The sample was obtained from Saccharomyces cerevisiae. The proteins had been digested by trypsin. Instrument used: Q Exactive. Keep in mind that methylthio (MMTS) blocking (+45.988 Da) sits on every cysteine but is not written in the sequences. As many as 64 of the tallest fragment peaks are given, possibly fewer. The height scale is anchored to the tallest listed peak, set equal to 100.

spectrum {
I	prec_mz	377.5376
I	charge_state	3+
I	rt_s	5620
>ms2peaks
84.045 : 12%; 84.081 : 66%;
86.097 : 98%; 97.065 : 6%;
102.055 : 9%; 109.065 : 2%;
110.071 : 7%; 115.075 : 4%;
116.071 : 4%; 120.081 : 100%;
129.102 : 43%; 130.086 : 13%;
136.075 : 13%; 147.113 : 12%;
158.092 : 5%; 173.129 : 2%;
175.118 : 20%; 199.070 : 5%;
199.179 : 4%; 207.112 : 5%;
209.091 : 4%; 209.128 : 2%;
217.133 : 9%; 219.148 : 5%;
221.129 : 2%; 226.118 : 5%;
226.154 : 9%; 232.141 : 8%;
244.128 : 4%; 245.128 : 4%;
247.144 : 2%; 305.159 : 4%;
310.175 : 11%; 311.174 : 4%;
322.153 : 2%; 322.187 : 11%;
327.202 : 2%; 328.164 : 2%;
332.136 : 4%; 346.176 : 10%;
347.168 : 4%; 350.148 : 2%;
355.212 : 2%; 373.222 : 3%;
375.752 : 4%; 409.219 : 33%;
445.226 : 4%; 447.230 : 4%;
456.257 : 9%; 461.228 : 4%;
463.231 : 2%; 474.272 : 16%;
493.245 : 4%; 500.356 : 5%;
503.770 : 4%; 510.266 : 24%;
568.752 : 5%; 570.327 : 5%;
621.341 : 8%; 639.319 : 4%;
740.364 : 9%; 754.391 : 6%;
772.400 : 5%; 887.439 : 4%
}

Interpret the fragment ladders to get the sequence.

Precursor m/z 377.5376 at 3+ works out to 1129.591 Da neutral mass.

Reading from the C-terminal end, the y series starts at water plus a proton (19.018):
y1 175.118: +156.100 = R
y2 322.187: +147.069 = F
y3 409.219: +87.032 = S
y4 510.266: +101.047 = T
Subtracting the last y ion from MH+: 620.33 = a stretch of undetermined residues

The b-ion series, read from the N-terminus, with a start of 1.007 (one proton):
b2 226.154: +225.147 = a gap that could be K + P
b3 373.222: +147.068 = F
b4 474.272: +101.050 = T
b5 621.341: +147.069 = F

Putting the steps together: [225.147]FTFTSFR. This is not a full sequence.

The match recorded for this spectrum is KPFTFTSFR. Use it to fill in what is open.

The gap of 225.147 is KP, calculated 225.148.
Peptide mass: 1129.592 Da (calculated).

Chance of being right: 99%
Peak identities: y1 at 175.118, y2 at 322.187, y3 at 409.219, y4 at 510.266, b2 at 226.154, b3 at 373.222, b4 at 474.272, b5 at 621.341, b5^2 at 311.174, y1-NH3 at 158.092, y2-NH3 at 305.159, y5-H2O at 639.319, y6-H2O at 740.364, y7-H2O at 887.439, b2-NH3 at 209.128, b3-H2O at 355.212, b4-H2O at 456.257, int(PFT-H2O) at 328.164, int(PFT) at 346.176, int(PFTF) at 493.245, Imm-K-NH3 at 84.081, Imm-F at 120.081